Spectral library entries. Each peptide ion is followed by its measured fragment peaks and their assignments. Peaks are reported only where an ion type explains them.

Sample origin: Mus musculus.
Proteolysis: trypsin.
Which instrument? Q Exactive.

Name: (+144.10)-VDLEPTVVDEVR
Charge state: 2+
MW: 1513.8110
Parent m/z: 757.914
1271.649 216 y11
1156.623 228 y10
1043.538 183 y9
914.495 999 y8
601.333 360 b4
472.290 323 b3
403.230 409 y3
359.205 942 b2
298.176 125 int(PTV)
280.166 119 int(PTV-H2O)
274.187 414 y2
244.178 112 b1
216.182 105 a1
175.119 385 y1
145.108 993 cleaved tag
Probability: 0.99

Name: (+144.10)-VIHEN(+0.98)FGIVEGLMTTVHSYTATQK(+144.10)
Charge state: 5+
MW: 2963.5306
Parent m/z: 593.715
1079.561 110 y8
1061.553 45 y8-H2O
1055.566 152 b8
1027.569 50 a8
942.489 399 b7
924.489 89 y7-H2O
885.461 69 b6
855.470 128 y6
837.456 47 y6-H2O
738.391 138 b5
692.408 105 y5
690.867 70 y11²⁺
670.853 130 b11²⁺
623.364 139 b4
591.359 111 y4
577.820 131 b9²⁺
540.284 109 y8²⁺
531.279 86 y8-H2O²⁺
528.285 410 b8²⁺
520.322 226 y3
494.322 111 b3
471.744 999 b7²⁺
466.327 56 a3
462.739 60 b7-H2O²⁺
443.233 121 b6²⁺
439.230 47 int(TTVH)
419.274 124 y2
402.246 214 y2-NH3
401.263 69 y2-H2O
369.699 178 b5²⁺
357.262 56 b2
312.185 51 b4²⁺
291.215 423 y1
286.140 107 int(VEG)
229.118 51 int(VE)
225.098 87 int(HS)
171.113 75 int(GI)
145.108 55 cleaved tag
143.118 76 int(GI-CO)
136.076 72 Y immonium
120.081 101 F immonium
110.071 193 H immonium
104.053 78 M immonium
102.055 79 E immonium
Probability: 0.99